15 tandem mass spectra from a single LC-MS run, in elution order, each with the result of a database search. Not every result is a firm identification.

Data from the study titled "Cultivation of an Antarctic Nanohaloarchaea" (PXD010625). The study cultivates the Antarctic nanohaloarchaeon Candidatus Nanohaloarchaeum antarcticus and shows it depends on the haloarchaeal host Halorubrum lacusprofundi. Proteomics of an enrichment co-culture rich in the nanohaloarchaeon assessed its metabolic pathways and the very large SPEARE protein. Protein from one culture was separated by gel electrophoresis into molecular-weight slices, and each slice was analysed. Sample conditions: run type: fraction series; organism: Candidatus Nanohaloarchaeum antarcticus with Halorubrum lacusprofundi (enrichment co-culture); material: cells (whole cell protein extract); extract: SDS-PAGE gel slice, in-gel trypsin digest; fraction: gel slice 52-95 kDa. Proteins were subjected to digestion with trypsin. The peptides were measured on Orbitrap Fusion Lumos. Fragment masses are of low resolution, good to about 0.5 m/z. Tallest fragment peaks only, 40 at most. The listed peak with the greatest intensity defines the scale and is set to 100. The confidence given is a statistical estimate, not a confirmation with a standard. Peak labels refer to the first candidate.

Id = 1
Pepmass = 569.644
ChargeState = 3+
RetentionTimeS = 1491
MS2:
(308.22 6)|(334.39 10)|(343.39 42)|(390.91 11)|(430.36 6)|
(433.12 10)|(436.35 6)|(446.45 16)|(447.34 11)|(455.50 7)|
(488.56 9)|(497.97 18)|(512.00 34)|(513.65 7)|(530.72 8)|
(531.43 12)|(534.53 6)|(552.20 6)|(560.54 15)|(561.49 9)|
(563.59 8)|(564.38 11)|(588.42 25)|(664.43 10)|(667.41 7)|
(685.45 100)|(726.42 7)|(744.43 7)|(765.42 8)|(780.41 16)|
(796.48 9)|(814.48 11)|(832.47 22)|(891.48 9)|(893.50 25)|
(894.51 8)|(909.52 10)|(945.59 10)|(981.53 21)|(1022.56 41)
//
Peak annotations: 430.36 y4 | 531.43 y5 +T | 588.42 y6 +G | 685.45 y7 +P | 343.39 y7++ | 814.48 y8 +E | 436.35 b4 | 564.38 b5 +K | 780.41 b7 +TD | 390.91 b7++ | 893.50 b8 +I | 1022.56 b9 +E | 512.00 b9++ | 560.54 b10++ +P | 667.41 y7-H2O | 796.48 y8-H2O | 909.52 y9-H2O | 455.50 y9-H2O++ | 894.51 b8 13C
Leading candidate: [+57.0215]-LGAHKTDIEPGTLAAR
Estimated confidence: 0.50
Could also be: LGAH[+57.0215]KTDIEPGTLAAR 0.20; other 0.30
Localization is not certain.

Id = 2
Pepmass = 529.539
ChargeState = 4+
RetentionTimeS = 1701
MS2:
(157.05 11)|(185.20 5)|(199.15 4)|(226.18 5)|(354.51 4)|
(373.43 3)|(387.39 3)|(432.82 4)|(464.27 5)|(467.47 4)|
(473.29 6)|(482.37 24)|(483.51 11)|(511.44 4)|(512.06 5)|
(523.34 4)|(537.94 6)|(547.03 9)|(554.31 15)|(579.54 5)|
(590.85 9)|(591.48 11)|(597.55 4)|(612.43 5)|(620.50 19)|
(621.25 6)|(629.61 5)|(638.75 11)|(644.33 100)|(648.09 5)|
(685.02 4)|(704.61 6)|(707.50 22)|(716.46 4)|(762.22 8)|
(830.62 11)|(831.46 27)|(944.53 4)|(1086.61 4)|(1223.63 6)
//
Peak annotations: 482.37 y4 | 1086.61 y9 | 579.54 y10++ +A | 648.09 y11++ +H | 762.22 y13++ +DL | 830.62 y14++ +H | 554.31 y14+++ | 620.50 y16+++ +AQ | 644.33 y17+++ +A | 185.20 b2 +AI | 590.85 y15-H2O+++ | 157.05 a2 or y1-H2O | 707.50 y6 or b7
Leading candidate: AIAAQHDLHATFMPKPIPR isolated at M+1
Estimated confidence: 0.99
Share of listed intensity explained: 58%
Backbone bonds with an ion: 8 of 18
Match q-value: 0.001

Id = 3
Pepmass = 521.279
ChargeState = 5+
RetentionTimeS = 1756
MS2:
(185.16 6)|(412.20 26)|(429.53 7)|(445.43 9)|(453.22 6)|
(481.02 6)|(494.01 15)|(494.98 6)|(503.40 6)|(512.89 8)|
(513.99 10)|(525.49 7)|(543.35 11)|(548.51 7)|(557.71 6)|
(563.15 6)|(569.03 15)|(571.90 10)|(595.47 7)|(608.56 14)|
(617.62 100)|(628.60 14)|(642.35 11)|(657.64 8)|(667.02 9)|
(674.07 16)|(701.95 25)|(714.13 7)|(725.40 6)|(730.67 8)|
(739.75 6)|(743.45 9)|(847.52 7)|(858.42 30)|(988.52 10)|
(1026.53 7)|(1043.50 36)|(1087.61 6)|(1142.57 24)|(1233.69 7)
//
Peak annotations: 595.47 y5 | 847.52 y7 +HD | 525.49 y9++ +TT | 569.03 y10++ +S | 1233.69 y11 +P | 617.62 y11++ | 674.07 y12++ +L | 730.67 y13++ +L | 1087.61 y20++ | 543.35 b5 | 642.35 b6 +V | 743.45 b7 +T | 429.53 b8++ +N | 494.01 b9++ +E | 1043.50 b10 +G | 1142.57 b11 +V | 571.90 b11++ | 628.60 b12++ +L | 1026.53 b10-NH3
Leading candidate: VDRGDVTNEGVLLPSTTHDHLVVK isolated at M+1
Estimated confidence: 0.99
Share of listed intensity explained: 59%
Backbone bonds with an ion: 14 of 23
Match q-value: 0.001

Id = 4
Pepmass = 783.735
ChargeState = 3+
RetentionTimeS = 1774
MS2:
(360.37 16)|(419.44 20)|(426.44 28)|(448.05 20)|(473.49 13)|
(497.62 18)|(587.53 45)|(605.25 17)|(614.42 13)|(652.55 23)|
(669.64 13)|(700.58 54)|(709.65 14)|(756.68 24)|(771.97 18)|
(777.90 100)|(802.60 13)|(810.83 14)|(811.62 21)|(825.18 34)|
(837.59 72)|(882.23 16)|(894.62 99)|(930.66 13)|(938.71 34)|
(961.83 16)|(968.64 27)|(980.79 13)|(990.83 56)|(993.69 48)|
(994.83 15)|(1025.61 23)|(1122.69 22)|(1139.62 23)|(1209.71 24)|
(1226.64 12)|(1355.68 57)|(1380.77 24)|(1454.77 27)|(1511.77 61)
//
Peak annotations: 360.37 y4 | 473.49 y5 +I | 587.53 y6 +N | 700.58 y7 +L | 894.62 y9 +GH | 448.05 y9++ | 993.69 y10 +V | 497.62 y10++ | 1122.69 y11 +E | 1209.71 y12 +S | 1380.77 y14 +GN | 426.44 b4 | 652.55 b6 +PE | 709.65 b7 +G | 968.64 b9 +QM | 1025.61 b10 +G | 1139.62 b11 +N | 1226.64 b12 +S | 1355.68 b13 +E | 1454.77 b14 +V | 825.18 b16++ +GH | 938.71 b18++ +LN | 811.62 y16-H2O++ | 669.64 b13-H2O++ | 419.44 b8++ or y8++ | 756.68 y15++ or b15++ | 837.59 y8 or b8 | 1511.77 y15 or b15 | 994.83 y10 13C
Leading candidate: RVGLPEGQMGNSEVGHLNIGAGR isolated at M+1
Estimated confidence: 0.99
Share of listed intensity explained: 76%
Backbone bonds with an ion: 13 of 22
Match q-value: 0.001

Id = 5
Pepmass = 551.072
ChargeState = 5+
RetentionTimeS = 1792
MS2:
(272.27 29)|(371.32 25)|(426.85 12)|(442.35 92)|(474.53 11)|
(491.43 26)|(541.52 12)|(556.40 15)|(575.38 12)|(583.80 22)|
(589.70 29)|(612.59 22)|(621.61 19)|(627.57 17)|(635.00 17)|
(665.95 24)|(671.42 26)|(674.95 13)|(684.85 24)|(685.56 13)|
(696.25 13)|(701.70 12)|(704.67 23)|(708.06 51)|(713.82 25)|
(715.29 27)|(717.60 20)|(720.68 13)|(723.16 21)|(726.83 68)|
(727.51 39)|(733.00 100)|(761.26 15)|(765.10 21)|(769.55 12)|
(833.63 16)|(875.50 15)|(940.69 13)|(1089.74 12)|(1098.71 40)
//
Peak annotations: 272.27 y2 +PR | 371.32 y3 +V | 442.35 y4 +A | 715.29 b5 | 426.85 b6++ +H | 491.43 b7++ +E | 635.00 b10++ +SAE | 765.10 b12++ +FL | 833.63 b13++ +H | 940.69 b15++ +TL | 665.95 b16+++ +N[+0.9840] | 1098.71 b19++ +GSG | 1089.74 b19-H2O++ | 733.00 b19+++ or y14-H2O++
Leading candidate: YREEHHESAEFLHTLN[+0.9840]GSGLAVPR isolated at M+1
Estimated confidence: 0.90
Share of listed intensity explained: 45%
Backbone bonds with an ion: 12 of 23

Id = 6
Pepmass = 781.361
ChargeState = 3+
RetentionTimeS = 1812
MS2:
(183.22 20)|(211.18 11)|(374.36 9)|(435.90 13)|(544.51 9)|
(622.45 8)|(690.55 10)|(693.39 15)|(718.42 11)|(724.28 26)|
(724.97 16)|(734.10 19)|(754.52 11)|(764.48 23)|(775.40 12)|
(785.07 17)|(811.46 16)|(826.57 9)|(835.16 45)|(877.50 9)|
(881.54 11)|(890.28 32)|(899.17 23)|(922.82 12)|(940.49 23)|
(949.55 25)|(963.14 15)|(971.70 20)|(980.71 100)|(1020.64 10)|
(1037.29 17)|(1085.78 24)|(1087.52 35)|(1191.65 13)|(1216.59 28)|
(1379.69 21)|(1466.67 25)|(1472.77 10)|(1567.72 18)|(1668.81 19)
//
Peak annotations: nothing assigned
Leading candidate: no confident match

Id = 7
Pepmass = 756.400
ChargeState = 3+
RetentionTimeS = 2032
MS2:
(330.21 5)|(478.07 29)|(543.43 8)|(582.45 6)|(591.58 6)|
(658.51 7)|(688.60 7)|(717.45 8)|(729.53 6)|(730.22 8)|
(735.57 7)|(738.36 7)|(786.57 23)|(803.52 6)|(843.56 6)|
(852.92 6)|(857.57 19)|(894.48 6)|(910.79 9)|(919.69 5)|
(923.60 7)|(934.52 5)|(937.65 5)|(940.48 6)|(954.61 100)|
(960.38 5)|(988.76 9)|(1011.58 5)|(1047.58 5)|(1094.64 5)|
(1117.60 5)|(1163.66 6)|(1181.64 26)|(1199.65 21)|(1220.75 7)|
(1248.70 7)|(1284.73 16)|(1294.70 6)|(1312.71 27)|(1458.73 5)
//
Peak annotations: 543.43 y5 | 658.51 y6 +D | 729.53 y7 +A | 786.57 y8 +G | 857.57 y9 +A | 954.61 y10 +P | 478.07 y10++ | 735.57 y15++ | 910.79 y18++ +PRP | 960.38 y19++ +V | 1011.58 b9 | 1199.65 b11 +TS | 1312.71 b12 +I | 937.65 y10-NH3 | 330.21 b3-H2O | 894.48 b8-H2O | 1094.64 b10-H2O | 1181.64 b11-H2O | 1294.70 b12-H2O | 1284.73 a12
Leading candidate: EAM[+15.9949]VPRPDVTSIPAGADLAAIR isolated at M+1
Estimated confidence: 0.99
Share of listed intensity explained: 72%
Backbone bonds with an ion: 11 of 21
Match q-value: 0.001

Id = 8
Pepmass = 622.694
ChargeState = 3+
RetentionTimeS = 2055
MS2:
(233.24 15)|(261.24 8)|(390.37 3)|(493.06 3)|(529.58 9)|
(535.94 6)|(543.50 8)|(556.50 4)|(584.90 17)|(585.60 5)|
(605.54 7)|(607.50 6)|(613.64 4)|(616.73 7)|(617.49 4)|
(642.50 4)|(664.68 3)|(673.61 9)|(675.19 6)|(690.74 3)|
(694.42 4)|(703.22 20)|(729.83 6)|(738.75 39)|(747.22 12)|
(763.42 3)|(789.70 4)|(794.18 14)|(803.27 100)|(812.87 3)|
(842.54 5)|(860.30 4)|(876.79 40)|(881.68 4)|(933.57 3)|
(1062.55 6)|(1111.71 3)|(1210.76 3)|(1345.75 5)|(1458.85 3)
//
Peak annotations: 543.50 y5 | 842.54 y8 +PSD | 1111.71 y10 +LR | 556.50 y10++ | 1210.76 y11 +V | 703.22 y13++ +GH | 738.75 y14++ +A | 803.27 y15++ +E | 876.79 y16++ +F | 584.90 y16+++ | 261.24 b2 +LF | 390.37 b3 +E | 747.22 b14++ | 860.30 b16++ +LL | 1458.85 y14-NH3 | 794.18 y15-H2O++ | 233.24 a2 | 616.73 precursor-H2O+++
Leading candidate: LFEAGHVLRPSDLGLLK isolated at M+1
Estimated confidence: 0.99
Share of listed intensity explained: 74%
Backbone bonds with an ion: 10 of 16
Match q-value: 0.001

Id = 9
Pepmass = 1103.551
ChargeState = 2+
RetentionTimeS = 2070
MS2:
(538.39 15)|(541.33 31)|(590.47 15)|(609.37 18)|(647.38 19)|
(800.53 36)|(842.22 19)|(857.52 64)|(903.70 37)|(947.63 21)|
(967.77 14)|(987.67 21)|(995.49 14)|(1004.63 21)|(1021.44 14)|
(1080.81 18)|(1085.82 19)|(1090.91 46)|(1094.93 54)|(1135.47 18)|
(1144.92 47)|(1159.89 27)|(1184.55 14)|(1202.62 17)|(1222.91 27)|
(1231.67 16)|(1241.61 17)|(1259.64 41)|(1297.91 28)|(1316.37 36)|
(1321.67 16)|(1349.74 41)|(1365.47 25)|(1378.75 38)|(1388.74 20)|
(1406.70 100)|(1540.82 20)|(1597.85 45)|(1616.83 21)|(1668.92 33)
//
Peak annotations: nothing assigned
Leading candidate: not identified

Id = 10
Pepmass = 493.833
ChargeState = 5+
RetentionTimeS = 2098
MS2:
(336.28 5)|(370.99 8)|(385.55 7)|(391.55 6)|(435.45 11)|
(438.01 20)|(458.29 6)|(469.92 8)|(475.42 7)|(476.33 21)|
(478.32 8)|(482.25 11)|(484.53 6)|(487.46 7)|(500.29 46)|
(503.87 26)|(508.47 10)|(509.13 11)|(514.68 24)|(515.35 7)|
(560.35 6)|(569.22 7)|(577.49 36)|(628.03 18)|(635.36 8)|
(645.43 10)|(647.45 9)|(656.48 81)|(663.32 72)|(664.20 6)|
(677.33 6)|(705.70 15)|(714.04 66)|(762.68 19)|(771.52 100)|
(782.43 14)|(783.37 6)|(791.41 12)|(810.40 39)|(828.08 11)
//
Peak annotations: 478.32 y3 +RFR | 370.99 y5++ +FD | 435.45 y6++ +E | 503.87 y7++ +H | 628.03 y9++ +TF | 438.01 y10+++ +G | 714.04 y11++ +D | 476.33 y11+++ | 771.52 y12++ +D | 514.68 y12+++ | 828.08 y13++ +L | 500.29 b4 | 663.32 b5 +Y | 810.40 b6 +F | 577.49 b9++ +LDD | 482.25 b4-H2O | 645.43 b5-H2O | 635.36 a5 | 782.43 a6 | 647.45 b11-H2O++ or y10-H2O++ | 656.48 y10++ or b11++ | 664.20 b5 13C
Leading candidate: ERVDYFLDDGTFHEFDRFR isolated at M+1
Estimated confidence: 0.99
Share of listed intensity explained: 81%
Backbone bonds with an ion: 11 of 18
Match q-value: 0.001

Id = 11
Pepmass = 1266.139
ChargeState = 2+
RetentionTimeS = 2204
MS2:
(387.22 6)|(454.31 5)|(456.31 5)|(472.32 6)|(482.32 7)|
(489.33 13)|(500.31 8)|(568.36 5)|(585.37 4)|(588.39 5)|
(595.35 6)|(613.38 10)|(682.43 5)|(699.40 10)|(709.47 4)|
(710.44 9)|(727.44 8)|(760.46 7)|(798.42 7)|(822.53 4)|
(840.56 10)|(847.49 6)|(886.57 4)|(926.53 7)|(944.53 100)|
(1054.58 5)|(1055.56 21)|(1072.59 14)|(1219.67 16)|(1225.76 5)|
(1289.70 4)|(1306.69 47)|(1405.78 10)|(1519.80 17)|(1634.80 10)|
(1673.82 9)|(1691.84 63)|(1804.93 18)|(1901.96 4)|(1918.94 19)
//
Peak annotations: 489.33 y5 | 588.39 y6 +V | 760.46 y7 +D[+57.0215] | 847.49 y8 +S | 944.53 y9 +P | 1072.59 y10 +Q | 1219.67 y11 +F | 1306.69 y12 +S | 1405.78 y13 +V | 1519.80 y14 +N | 1634.80 y15 +D | 1691.84 y16 +G | 1804.93 y17 +I | 1918.94 y18 +N | 387.22 b4 | 500.31 b5 +I | 613.38 b6 +L | 727.44 b7 +N | 840.56 b8 +I | 1225.76 b12 | 926.53 y9-H2O | 1054.58 y10-H2O | 1055.56 y10-NH3 | 1289.70 y12-NH3 | 1673.82 y16-H2O | 1901.96 y18-NH3 | 482.32 b5-H2O | 595.35 b6-H2O | 709.47 b7-H2O | 710.44 b7-NH3 | 822.53 b8-H2O | 585.37 a6 | 699.40 a7
Leading candidate: VETGILNIGDNVSFQPSD[+57.0215]VGGEVK
Estimated confidence: 0.70
Could also be: other 0.30

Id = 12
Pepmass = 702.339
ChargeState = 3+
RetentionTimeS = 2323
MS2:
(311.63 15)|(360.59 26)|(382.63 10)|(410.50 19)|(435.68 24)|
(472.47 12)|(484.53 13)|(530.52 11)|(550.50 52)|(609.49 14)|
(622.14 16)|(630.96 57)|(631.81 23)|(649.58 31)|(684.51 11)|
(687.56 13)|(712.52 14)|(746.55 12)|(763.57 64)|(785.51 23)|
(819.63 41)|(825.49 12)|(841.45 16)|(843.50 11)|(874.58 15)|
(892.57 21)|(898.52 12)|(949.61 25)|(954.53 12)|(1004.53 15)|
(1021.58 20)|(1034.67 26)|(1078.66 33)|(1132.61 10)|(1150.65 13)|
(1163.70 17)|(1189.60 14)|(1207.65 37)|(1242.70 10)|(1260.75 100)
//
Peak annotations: 550.50 y4 | 649.58 y5 +V | 763.57 y6 +N | 382.63 y6++ | 892.57 y7 +E | 1021.58 y8 +E | 1207.65 y9 +E[+57.0215] | 785.51 b7 | 898.52 b8 +I | 746.55 y6-NH3 | 874.58 y7-H2O
Leading candidate: EQAVLDEIE[+57.0215]EENVDFLR
Estimated confidence: 0.45
Could also be: EQAVLDEIEE[+57.0215]ENVDFLR 0.15; EQAVLDEIEEE[+57.0215]NVDFLR 0.10; other 0.30
Localization is not certain.

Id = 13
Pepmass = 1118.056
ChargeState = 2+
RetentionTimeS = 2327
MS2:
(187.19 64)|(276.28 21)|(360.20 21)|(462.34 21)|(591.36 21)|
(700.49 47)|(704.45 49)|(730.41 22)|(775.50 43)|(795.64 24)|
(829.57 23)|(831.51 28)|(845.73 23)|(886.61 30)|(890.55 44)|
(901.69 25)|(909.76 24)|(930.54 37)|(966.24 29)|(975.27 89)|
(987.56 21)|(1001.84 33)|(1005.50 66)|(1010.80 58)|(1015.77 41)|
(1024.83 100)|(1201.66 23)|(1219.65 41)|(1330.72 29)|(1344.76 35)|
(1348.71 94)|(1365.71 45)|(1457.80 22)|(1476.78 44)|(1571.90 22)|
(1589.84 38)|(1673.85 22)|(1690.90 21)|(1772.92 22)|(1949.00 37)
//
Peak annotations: 187.19 y2 +PA | 886.61 y8 | 1344.76 y12 | 730.41 y13++ +D | 1772.92 y16 +ELA | 276.28 b2 +FK | 462.34 b4 +AD | 591.36 b5 +E | 704.45 b6 +L | 775.50 b7 +A | 890.55 b8 +D | 1005.50 b9 +D | 1219.65 b11 +IT | 1348.71 b12 +E | 1476.78 b13 +K | 1589.84 b14 +L | 795.64 b14++ | 1690.90 b15 +T | 1949.00 b17 +EE | 975.27 b17++ | 1024.83 b18++ +V | 987.56 b9-H2O | 1201.66 b11-H2O | 1330.72 b12-H2O | 1571.90 b14-H2O | 1673.85 b15-NH3 | 901.69 b16-H2O++ | 966.24 b17-H2O++ | 1015.77 y9 or b18-H2O++
Leading candidate: FKADELADDITEKLTEEVPA isolated at M+1
Estimated confidence: 0.99
Share of listed intensity explained: 76%
Backbone bonds with an ion: 14 of 19
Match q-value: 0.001

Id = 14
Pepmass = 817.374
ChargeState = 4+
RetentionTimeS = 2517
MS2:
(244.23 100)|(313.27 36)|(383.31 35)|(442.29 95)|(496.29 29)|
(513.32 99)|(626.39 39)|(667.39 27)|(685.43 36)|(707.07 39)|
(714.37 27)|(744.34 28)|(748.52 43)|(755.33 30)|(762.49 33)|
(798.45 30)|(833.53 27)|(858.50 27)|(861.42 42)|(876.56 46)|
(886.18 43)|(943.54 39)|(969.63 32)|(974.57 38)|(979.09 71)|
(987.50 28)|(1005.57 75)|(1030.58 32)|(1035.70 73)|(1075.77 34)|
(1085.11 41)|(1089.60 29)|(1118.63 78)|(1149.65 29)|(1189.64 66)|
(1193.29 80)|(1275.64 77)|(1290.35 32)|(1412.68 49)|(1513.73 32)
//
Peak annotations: 383.31 y3 +HAR | 714.37 y6 +ESD | 861.42 y7 +F | 974.57 y8 +L | 1089.60 y9 +D | 1275.64 y11 +GE | 1412.68 y12 +H | 707.07 y12++ | 1513.73 y13 +T | 886.18 y15++ +AW | 943.54 y16++ +D | 979.09 y17++ +A | 1035.70 y18++ +I | 1085.11 y19++ +V | 1149.65 y20++ +E | 1193.29 y21++ +S | 685.43 b6 | 748.52 b14++ | 667.39 b6-H2O
Leading candidate: YATEGYPVSEVIADAWTHGEDLFESDHAR isolated at M+1
Estimated confidence: 0.99
Share of listed intensity explained: 46%
Backbone bonds with an ion: 16 of 28
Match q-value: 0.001

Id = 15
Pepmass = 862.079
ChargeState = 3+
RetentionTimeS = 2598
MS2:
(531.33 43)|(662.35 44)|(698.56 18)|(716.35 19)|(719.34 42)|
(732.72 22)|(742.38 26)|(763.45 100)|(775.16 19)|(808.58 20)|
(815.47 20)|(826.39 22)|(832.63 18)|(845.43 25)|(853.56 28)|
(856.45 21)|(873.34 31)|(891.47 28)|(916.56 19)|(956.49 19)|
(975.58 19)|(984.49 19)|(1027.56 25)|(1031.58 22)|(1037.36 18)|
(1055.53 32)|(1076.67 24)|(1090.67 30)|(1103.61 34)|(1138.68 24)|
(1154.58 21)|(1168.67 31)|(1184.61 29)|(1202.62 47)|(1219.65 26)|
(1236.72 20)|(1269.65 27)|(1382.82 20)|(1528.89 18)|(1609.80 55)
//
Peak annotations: 531.33 y6 | 662.35 y7 +M | 763.45 y8 +T | 975.58 y10 +IV | 1090.67 y11 +D | 1219.65 y12 +E | 1382.82 y13 +Y | 891.47 b9 | 1103.61 b11 +PD | 1202.62 b12 +V | 1609.80 b15 +YED | 1027.56 b19++ | 845.43 y9-NH3 | 856.45 precursor-H2O+++
Leading candidate: GLGLN[+0.9840]NSSFPDVYEDIVTMGANAAK
Estimated confidence: 0.40
Could also be: GLGLNN[+0.9840]SSFPDVYEDIVTMGANAAK 0.40; other 0.20
Localization is not certain.